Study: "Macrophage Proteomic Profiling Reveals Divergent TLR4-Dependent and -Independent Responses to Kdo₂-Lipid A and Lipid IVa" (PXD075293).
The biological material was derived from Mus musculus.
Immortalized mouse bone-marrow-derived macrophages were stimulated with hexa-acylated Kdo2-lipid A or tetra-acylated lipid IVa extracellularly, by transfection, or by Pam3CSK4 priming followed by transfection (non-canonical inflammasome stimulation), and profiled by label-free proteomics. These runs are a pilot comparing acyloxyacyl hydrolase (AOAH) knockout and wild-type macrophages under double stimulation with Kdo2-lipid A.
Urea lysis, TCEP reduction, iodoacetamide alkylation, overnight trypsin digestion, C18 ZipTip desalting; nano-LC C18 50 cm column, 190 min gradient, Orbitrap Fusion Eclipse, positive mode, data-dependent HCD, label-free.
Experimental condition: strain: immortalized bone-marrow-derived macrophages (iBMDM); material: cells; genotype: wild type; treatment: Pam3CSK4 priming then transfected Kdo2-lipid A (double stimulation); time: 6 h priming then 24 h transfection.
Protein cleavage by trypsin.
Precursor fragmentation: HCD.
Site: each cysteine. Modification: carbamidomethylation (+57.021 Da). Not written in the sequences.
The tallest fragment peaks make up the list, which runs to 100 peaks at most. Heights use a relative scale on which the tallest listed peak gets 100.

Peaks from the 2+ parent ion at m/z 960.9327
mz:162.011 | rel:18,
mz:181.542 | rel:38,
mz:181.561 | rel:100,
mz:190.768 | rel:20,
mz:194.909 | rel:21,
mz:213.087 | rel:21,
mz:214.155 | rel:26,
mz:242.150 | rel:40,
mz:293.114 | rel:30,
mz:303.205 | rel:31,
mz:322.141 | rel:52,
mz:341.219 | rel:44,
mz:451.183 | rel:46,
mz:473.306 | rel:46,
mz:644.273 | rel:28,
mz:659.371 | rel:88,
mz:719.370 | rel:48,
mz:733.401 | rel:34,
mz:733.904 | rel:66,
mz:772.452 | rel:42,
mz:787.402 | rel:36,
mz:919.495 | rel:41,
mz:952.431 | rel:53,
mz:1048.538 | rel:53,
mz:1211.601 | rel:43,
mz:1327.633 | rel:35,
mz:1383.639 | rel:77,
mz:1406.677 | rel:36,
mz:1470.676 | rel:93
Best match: TGYESGDYEM[Oxidation]LGEGLGVK 99%
Error: +2.6 ppm
Share of listed intensity explained: 56%
Bonds covered: 10 of 17
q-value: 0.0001
From protein: Dynactin subunit 2 (Dctn2, Q99KJ8)
Protein's organism: Mus musculus
Precursor neutral mass: 1919.851 Da
Residues the ladder does not order: T1-Y3, G6-D7, G12-E13, G14-L15, G16-K18
Labelled peaks: 293.114 = internal YE | 303.205 = y3 | 322.141 = b3 | 451.183 = b4 | 473.306 = y5 | 659.371 = y7 | 772.452 = y8 | 919.495 = y9 | 952.431 = parent-NH3^2 | 1048.538 = y10 | 1211.601 = y11 | 1383.639 = y13 | 1406.677 = y14-CH4SO | 1470.676 = y14